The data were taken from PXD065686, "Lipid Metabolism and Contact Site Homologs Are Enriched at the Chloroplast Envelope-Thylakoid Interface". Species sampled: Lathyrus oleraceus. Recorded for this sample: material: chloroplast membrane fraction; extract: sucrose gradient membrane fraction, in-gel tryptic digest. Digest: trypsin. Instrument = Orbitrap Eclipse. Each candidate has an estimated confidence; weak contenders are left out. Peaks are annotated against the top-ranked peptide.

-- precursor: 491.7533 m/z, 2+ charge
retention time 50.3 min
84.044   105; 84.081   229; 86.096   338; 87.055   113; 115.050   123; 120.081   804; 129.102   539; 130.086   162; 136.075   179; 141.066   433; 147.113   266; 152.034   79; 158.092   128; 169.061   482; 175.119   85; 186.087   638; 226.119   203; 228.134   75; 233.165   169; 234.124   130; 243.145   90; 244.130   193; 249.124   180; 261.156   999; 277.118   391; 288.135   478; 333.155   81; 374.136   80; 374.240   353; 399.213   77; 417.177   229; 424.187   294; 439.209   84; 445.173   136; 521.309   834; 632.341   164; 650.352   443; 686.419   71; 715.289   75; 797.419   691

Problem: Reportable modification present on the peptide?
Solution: No modification to report.

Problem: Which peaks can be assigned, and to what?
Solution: 147.113 -> y(1), 261.156 -> y(2), 374.240 -> y(3), 521.309 -> y(4), 650.352 -> y(5), 797.419 -> y(6), 399.213 -> y(6)^2, 186.087 -> b(2), 333.155 -> b(3), 129.102 -> y(1)-H2O, 130.086 -> y(1)-NH3, 243.145 -> y(2)-H2O, 244.130 -> y(2)-NH3, 632.341 -> y(5)-H2O, 169.061 -> b(2)-NH3, 445.173 -> b(4)-NH3, 158.092 -> a(2), 228.134 -> internal-IN, 249.124 -> internal-FE-CO, 277.118 -> internal-FE, 424.187 -> internal-FEF, 84.044 -> E-H2O immonium, 84.081 -> K-NH3 immonium, 86.096 -> L/I immonium, 87.055 -> N immonium, 120.081 -> F immonium

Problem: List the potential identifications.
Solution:
1. ANFEFINK	99%

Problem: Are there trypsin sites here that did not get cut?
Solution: It has none.